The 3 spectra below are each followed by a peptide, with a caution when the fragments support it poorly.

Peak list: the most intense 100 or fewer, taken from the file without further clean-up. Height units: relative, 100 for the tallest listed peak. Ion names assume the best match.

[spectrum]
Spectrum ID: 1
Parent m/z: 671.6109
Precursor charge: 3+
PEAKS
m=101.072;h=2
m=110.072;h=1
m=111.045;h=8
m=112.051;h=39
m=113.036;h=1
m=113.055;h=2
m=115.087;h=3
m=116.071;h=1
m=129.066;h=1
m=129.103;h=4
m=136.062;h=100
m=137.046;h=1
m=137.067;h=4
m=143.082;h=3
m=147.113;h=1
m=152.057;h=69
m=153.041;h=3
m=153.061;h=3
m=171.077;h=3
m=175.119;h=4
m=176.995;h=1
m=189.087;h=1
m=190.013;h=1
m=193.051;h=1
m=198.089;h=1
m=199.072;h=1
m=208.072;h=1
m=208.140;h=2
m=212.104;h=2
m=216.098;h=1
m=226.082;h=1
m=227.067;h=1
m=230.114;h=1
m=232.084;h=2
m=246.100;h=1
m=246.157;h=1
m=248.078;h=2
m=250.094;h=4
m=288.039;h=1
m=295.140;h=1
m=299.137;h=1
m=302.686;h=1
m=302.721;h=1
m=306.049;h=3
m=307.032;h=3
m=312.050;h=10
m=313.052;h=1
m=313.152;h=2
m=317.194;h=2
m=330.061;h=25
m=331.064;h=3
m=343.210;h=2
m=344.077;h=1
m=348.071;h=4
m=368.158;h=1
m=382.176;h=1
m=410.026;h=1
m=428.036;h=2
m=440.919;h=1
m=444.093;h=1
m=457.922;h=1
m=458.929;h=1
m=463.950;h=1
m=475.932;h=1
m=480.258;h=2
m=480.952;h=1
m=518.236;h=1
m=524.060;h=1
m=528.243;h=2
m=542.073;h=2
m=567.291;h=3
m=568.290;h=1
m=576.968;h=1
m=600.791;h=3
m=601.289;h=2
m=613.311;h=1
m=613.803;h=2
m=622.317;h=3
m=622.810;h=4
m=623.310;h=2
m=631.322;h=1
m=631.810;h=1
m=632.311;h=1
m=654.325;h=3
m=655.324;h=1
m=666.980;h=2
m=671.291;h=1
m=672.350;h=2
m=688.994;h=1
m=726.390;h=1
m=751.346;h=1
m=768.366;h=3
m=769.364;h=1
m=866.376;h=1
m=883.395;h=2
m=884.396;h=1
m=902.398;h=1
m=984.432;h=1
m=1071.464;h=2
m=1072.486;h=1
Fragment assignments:
* 175.119 = y1
* 246.157 = y2
* 317.194 = y3
* 480.258 = y4
* 567.291 = y5
* 654.325 = y6
* 768.366 = y7
* 883.395 = y8
* 984.432 = y9
* 1071.464 = y10
* 143.082 = b2
* 751.346 = y7-NH3
* 866.376 = y8-NH3
* 212.104 = b3-H3PO4
* 313.152 = b4-H3PO4
* 528.243 = b6-H3PO4
* 115.087 = a2
* 101.072 = Q immonium
* 568.290 = y5 M+1
* 655.324 = y6 M+1
* 769.364 = y7 M+1
* 884.396 = y8 M+1
Shortlist:
1) AAS[Phospho]TSQSTQSTDNSSYAAR, 35%
2) AASTS[Phospho]QSTQSTDNSSYAAR, 15%
3) AASTSQS[Phospho]TQSTDNSSYAAR, 15%
4) AAST[Phospho]SQSTQSTDNSSYAAR, 10%
These differ only in where the modification sits.

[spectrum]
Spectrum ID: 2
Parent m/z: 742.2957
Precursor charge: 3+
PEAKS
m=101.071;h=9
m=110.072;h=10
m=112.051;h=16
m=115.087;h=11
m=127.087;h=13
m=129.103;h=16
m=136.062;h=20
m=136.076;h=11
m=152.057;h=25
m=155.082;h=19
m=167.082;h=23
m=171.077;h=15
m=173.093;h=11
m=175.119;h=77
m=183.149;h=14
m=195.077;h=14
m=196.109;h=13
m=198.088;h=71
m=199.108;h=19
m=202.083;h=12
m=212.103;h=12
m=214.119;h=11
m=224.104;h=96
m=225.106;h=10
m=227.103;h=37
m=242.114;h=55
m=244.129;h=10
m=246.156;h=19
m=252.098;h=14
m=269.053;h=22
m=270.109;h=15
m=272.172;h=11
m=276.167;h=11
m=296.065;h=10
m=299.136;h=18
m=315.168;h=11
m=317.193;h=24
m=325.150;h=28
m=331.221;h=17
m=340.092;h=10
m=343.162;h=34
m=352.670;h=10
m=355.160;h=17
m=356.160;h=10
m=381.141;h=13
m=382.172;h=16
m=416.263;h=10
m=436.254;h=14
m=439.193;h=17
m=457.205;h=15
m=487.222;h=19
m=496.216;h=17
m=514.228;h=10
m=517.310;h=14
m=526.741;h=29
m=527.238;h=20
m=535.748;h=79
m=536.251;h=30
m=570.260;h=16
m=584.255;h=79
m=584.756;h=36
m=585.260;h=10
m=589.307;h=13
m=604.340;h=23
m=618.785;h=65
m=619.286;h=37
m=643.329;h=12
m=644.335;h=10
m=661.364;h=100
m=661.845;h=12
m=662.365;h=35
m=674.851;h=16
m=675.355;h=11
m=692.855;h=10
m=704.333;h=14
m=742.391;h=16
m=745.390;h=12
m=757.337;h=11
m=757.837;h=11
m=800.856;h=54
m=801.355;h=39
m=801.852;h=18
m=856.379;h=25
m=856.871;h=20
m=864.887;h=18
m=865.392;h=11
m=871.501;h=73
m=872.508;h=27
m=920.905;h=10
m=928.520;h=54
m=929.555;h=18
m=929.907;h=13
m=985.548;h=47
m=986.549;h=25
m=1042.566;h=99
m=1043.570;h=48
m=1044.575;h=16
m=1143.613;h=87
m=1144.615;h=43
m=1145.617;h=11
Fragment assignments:
* 175.119 = y1
* 331.221 = y2
* 589.307 = y4
* 704.333 = y5
* 352.670 = y5++
* 487.222 = y8++
* 535.748 = y9++
* 270.109 = b3
* 526.741 = y9-H2O++
* 570.260 = y10-H3PO4++
* 618.785 = y11-H3PO4++
* 757.337 = y13-H3PO4++
* 800.856 = y14-H3PO4++
* 864.887 = y15-H3PO4++
* 252.098 = b3-H2O
* 381.141 = b4-H2O
* 242.114 = a3
* 355.160 = internal PEQ
* 101.071 = Q immonium
* 136.076 = Y immonium
* 527.238 = y9-H2O++ M+1
* 536.251 = y9++ M+1
* 619.286 = y11-H3PO4++ M+1
* 757.837 = y13-H3PO4++ M+1
* 801.355 = y14-H3PO4++ M+1
* 801.852 = y14-H3PO4++ M+2
* 865.392 = y15-H3PO4++ M+1
Shortlist:
1) DGPEQSNYPS[Phospho]PPGDDEERR, 99%

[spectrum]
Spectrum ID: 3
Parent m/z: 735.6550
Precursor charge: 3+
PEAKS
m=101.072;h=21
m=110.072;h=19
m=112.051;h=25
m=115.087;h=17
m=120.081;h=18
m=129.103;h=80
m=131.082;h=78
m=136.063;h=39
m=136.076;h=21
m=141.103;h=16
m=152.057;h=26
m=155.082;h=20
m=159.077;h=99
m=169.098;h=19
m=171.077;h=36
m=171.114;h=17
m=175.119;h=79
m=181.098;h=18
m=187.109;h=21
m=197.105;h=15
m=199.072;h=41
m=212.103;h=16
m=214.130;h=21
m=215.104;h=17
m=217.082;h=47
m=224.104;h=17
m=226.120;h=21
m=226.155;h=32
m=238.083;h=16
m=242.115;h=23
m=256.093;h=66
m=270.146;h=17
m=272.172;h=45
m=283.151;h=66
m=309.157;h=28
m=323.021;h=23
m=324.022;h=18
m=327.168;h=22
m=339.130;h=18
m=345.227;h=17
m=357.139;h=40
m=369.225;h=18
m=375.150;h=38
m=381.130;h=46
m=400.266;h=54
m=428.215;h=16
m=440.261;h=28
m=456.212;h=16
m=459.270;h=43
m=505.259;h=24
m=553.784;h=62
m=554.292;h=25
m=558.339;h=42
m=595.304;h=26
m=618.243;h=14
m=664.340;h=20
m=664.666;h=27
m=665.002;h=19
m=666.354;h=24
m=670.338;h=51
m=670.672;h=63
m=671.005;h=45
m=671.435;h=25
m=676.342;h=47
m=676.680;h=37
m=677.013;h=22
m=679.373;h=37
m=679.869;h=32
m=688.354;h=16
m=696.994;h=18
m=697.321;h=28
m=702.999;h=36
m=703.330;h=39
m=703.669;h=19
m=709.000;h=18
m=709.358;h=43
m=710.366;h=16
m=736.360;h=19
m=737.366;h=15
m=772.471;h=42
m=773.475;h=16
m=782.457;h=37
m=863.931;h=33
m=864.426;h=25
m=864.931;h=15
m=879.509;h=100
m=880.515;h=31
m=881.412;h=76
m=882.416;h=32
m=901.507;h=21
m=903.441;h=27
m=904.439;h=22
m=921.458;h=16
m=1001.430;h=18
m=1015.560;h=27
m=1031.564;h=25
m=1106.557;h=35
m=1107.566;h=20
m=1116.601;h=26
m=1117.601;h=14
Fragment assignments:
* 175.119 = y1
* 709.358 = y7
* 881.412 = y9
* 505.259 = y10++
* 1106.557 = y11
* 553.784 = y11++
* 214.130 = b2
* 381.130 = b3
* 863.931 = y18-H3PO4++
* 197.105 = b2-NH3
* 283.151 = b3-H3PO4
* 618.243 = b6-H2O
* 1001.430 = b10-H3PO4
* 702.999 = p-H3PO4+++
* 101.072 = Q immonium
* 120.081 = F immonium
* 703.330 = p-H3PO4+++ M+1
* 703.669 = p-H3PO4+++ M+2
* 710.366 = y7 M+1
* 864.426 = y18-H3PO4++ M+1
* 864.931 = y18-H3PO4++ M+2
* 882.416 = y9 M+1
* 1107.566 = y11 M+1
Shortlist:
1) GRS[Phospho]PGTGPQT[Phospho]PKGDGSFAATR, 70%
2) GRS[Phospho]PGT[Phospho]GPQTPKGDGSFAATR, 15%
These differ only in where the modification sits.

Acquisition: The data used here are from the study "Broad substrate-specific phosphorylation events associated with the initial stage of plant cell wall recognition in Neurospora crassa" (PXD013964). The sample material stems from Neurospora crassa. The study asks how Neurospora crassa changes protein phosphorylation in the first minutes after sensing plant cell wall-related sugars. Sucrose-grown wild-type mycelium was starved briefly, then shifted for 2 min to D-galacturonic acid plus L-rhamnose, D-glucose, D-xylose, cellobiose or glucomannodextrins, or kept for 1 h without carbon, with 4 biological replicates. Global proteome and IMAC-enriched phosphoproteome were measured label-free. Digestion was done with trypsin. Mass spectrometer used: Q Exactive.